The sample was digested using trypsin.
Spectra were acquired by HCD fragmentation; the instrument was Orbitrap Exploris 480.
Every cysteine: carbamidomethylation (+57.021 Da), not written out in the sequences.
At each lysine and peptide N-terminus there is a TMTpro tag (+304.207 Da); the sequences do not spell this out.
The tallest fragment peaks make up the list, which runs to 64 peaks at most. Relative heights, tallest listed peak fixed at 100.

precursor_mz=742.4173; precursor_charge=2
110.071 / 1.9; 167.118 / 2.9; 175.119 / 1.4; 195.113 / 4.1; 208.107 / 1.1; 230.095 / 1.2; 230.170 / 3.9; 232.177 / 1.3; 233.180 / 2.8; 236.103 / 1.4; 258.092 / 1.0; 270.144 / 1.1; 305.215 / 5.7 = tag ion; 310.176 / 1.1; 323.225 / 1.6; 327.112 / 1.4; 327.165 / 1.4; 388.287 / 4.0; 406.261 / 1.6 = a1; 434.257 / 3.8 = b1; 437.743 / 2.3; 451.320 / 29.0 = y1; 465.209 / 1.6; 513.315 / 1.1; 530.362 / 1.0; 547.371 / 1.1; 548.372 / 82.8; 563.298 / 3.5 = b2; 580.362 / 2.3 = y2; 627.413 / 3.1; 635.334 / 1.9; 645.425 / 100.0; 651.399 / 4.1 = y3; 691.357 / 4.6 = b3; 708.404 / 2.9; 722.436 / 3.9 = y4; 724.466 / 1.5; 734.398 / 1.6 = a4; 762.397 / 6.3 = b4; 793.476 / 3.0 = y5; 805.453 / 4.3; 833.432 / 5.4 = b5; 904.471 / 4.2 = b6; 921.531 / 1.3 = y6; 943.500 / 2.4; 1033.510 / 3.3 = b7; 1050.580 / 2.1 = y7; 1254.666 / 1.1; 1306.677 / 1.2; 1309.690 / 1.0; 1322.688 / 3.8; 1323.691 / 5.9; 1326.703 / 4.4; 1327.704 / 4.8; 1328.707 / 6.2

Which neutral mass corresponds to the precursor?
Neutral mass: 1482.820 Da; formula: (m/z − 1.00728) × 2.

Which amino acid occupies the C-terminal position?
Lysine (K).

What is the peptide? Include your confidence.
EEQAAAEK, probability 0.99

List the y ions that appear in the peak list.
y1, y2, y3, y4, y5, y6 and y7.